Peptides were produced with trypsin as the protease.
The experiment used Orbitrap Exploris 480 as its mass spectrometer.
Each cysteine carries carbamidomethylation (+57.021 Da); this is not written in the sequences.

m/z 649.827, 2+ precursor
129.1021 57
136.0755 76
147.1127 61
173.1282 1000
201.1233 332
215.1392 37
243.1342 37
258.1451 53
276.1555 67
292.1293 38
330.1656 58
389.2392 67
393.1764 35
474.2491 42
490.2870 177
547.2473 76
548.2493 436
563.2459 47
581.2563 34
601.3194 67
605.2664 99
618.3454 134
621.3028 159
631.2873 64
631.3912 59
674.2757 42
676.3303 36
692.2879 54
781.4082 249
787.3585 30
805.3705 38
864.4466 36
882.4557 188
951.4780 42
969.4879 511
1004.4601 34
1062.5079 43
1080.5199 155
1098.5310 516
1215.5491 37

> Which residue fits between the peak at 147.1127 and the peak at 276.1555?
Here the gap is 129.0428, a match for glutamate (E) with its residue mass of 129.0426.

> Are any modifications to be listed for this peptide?
Modifications to report: none.

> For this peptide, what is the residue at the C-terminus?
Lysine, K.

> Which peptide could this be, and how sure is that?
SLESTYQTIEK (99%)

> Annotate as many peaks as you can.
173.1282 a(2), 1098.5310 y(9), 969.4879 y(8), 201.1233 b(2), 781.4082 y(6), 882.4557 y(7), 490.2870 y(4), 1080.5199 y(9)-H2O, 618.3454 y(5), 136.0755 imm Y, 389.2392 y(3), 601.3194 y(5)-NH3, 276.1555 y(2), 147.1127 y(1), 330.1656 b(3), 129.1021 y(1)-H2O, 258.1451 y(2)-H2O, 951.4780 y(8)-H2O, 292.1293 internal YQ, 215.1392 internal TI, 243.1342 internal LE, 864.4466 y(7)-H2O, 393.1764 internal TYQ

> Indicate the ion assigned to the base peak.
It is a(2) at m/z 173.1282: the first 2 residues (SL), charge 1+, minus CO.

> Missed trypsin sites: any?
No site was missed.

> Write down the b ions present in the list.
b2 and b3.

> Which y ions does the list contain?
y1, y2, y3, y4, y5, y6, y7, y8 and y9.